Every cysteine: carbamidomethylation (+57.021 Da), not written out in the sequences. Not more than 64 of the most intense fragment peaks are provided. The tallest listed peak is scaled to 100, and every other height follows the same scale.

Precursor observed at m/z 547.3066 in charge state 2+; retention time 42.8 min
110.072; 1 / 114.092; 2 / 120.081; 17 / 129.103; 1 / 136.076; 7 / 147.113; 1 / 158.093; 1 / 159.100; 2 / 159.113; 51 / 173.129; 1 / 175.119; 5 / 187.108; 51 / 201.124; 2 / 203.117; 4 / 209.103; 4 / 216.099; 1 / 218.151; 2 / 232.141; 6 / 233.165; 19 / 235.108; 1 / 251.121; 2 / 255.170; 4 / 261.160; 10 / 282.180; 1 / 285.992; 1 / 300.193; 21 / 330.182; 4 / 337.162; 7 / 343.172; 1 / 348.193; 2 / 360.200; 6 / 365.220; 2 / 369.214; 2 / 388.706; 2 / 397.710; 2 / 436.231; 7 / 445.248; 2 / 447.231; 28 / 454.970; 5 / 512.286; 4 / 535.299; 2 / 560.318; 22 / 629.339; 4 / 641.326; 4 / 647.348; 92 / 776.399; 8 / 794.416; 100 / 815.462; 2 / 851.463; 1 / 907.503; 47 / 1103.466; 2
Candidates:
#1 SVIFSLSQGR | almost certain
Modifications: none | Molecular formula: C48H80N14O15 | Precursor mass error: +5.4 ppm | From protein: Ketohexokinase (KHK, P50053) | Position in protein: 263-272 | Order taken from the database: S1-V2
Peaks accounted for: y7 (794.416) | y6 (647.348) | b2 (187.108) | a2 (159.113) | y8 (907.503) | y4 (447.231) | y5 (560.318) | b3 (300.193) | internal IF-CO (233.165) | F immonium (120.081) | internal IF (261.160) | y7-H2O (776.399) | y2 (232.141) | y3 (360.200) | y1 (175.119) | internal IFS-H2O (330.182) | y6-H2O (629.339) | internal IFS (348.193) | y7-H2O²⁺ (388.706) | internal SL (201.124) | y7²⁺ (397.710) | y8-H2O²⁺ (445.248) | y3-NH3 (343.172) | b3-H2O (282.180) | internal SL-CO (173.129) | internal FS (235.108) | y1-NH3 (158.093) | internal SQ (216.099)

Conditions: Source species: Homo sapiens. Peptides were fragmented with HCD.